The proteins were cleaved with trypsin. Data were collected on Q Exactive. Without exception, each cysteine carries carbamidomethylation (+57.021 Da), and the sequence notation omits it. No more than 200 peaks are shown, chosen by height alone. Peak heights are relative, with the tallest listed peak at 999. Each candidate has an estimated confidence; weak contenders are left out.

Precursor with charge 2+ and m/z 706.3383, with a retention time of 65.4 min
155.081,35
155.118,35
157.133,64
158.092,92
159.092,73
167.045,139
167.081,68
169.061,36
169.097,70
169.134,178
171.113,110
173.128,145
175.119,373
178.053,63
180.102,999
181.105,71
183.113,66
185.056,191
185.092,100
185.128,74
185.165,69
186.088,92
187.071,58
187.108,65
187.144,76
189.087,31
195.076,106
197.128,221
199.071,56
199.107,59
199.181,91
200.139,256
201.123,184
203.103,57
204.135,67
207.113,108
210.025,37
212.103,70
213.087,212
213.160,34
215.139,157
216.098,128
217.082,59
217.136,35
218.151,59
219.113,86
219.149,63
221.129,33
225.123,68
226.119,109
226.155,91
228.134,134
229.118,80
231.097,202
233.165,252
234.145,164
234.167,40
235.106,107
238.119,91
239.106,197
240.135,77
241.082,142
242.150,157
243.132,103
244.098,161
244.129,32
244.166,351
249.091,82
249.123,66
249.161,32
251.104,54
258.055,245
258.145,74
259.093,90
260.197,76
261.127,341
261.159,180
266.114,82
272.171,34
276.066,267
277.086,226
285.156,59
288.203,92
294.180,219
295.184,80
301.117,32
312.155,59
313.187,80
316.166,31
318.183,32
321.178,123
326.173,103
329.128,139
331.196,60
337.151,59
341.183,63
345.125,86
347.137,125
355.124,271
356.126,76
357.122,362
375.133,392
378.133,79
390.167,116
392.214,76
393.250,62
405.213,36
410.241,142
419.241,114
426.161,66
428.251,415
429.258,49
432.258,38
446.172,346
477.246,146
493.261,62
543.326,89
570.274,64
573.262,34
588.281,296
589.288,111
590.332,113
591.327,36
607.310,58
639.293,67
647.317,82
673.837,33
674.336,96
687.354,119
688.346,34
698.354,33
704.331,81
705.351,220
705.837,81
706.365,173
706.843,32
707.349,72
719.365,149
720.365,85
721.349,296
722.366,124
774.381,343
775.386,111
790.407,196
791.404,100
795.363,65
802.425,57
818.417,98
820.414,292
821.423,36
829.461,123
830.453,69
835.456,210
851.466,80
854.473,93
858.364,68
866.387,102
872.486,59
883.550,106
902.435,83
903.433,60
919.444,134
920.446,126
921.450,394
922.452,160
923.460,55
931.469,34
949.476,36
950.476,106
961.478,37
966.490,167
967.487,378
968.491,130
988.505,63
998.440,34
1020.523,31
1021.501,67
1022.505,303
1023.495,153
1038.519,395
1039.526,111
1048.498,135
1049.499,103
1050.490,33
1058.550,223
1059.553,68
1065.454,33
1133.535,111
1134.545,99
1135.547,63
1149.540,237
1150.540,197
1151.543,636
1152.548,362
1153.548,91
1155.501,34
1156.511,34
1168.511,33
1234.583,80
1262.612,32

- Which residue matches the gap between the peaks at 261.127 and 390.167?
  The residue matching the gap of 129.040 is glutamate (E), residue mass 129.043.

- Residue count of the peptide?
  Residues: 12.

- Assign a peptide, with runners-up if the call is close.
  IM(+15.99)ETFSVCPSPK
Conf.: almost certain

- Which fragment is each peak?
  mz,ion
244.166,y2
331.196,y3
428.251,y4
588.281,y5
687.354,y6
774.381,y7
921.450,y8
1022.505,y9
1151.543,y10
261.127,b2
390.167,b3
1168.511,b10
226.155,y2-H2O
313.187,y3-H2O
410.241,y4-H2O
570.274,y5-H2O
1133.535,y10-H2O
1234.583,y11-CH4SO
197.128,b2-CH4SO
326.173,b3-CH4SO
674.336,parent-CH4SO(2+)
329.128,int. SVC-H2O
345.125,int. CPS
347.137,int. SVC
378.133,int. M(+15.99)ET
429.258,y4 13C
589.288,y5 13C
775.386,y7 13C
922.452,y8 13C
923.460,y8 13C2
1134.545,y10-H2O 13C
1135.547,y10-H2O 13C2
1152.548,y10 13C
1153.548,y10 13C2

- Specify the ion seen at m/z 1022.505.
  m/z 1022.505: y9, the last 9 residues (TFSVCPSPK), charge 1+.

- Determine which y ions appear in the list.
  y2, y3, y4, y5, y6, y7, y8, y9 and y10.

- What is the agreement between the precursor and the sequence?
  We calculate m/z 706.3334, so the error is +6.9 ppm.